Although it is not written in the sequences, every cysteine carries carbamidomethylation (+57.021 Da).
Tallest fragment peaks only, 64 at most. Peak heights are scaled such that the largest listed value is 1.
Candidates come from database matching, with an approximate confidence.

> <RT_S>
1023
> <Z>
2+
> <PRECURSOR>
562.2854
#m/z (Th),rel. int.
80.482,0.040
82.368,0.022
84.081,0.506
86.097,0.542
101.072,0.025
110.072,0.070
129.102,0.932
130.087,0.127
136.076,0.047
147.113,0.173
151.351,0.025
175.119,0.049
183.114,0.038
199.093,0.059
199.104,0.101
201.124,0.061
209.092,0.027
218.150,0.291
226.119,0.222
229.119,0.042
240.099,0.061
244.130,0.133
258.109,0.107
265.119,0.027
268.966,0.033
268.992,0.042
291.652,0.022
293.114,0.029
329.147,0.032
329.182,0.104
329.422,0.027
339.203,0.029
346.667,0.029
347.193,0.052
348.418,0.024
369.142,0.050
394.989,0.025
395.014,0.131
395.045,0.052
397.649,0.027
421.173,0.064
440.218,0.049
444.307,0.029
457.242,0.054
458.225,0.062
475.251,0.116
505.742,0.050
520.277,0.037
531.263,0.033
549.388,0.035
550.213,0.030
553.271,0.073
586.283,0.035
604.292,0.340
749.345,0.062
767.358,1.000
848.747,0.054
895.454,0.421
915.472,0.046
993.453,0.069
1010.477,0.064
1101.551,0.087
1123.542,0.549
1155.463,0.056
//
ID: LDKYEQEAK (0.99)
Modifications: none; Elemental formula: C49H78N12O18; Error: +0.5 ppm; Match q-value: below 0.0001; Residues the ladder does not order: none
Annotation: y(1) at 147.113, y(2) at 218.150, y(3) at 347.193, y(4) at 475.251, y(5) at 604.292, y(6) at 767.358, y(7) at 895.454, y(8) at 1010.477, y(8)²⁺ at 505.742, b(2) at 229.119, b(4) at 520.277, y(1)-H2O at 129.102, y(1)-NH3 at 130.087, y(3)-H2O at 329.182, y(4)-H2O at 457.242, y(4)-NH3 at 458.225, y(5)-H2O at 586.283, y(6)-H2O at 749.345, y(8)-NH3 at 993.453, b(3)-H2O at 339.203, a(2) at 201.124, int. EQ-H2O at 240.099, int. DK at 244.130, int. EQ at 258.109, int. YE-CO at 265.119, int. YE at 293.114, int. QEA at 329.147, int. YEQ at 421.173, int. YEQE at 550.213, imm(K-NH3) at 84.081, imm(L/I) at 86.097, imm(Q) at 101.072, imm(Y) at 136.076

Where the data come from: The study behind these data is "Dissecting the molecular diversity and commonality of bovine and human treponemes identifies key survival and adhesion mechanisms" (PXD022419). Peptides were generated by digestion with trypsin. The spectra were recorded on Q Exactive.